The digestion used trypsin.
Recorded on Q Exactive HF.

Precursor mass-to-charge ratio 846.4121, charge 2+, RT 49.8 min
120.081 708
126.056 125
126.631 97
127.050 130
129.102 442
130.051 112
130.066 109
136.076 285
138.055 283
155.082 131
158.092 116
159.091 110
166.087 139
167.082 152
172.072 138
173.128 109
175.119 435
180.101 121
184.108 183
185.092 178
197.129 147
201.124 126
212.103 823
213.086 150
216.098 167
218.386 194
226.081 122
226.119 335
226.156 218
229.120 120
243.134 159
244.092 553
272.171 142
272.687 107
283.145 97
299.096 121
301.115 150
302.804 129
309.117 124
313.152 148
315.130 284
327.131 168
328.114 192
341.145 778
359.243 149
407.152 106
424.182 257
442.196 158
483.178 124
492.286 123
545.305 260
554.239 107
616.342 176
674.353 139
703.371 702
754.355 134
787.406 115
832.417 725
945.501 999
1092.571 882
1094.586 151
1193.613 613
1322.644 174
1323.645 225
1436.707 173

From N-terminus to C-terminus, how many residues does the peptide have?
The peptide has 16 residues.

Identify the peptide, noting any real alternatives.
{"ASPNETFLESAGEIAR": "99%"}

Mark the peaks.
{"120.081": "F immonium", "158.092": "y1-NH3", "175.119": "y1", "216.098": "int. SAG", "341.145": "int. PNE", "359.243": "y3", "442.196": "int. PNET", "545.305": "y5", "616.342": "y6", "703.371": "y7", "832.417": "y8", "945.501": "y9", "1092.571": "y10", "1193.613": "y11", "1436.707": "y13"}

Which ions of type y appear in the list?
y1, y3, y5, y6, y7, y8, y9, y10, y11 and y13.

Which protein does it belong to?
Mannan endo-1,6-alpha-mannosidase C1198.07c (IFM60648_01030, A0ABQ0ZT92, Aspergillus lentulus), residues 263 to 278 (shared; other genes: 3).

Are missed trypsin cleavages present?
Count: 0.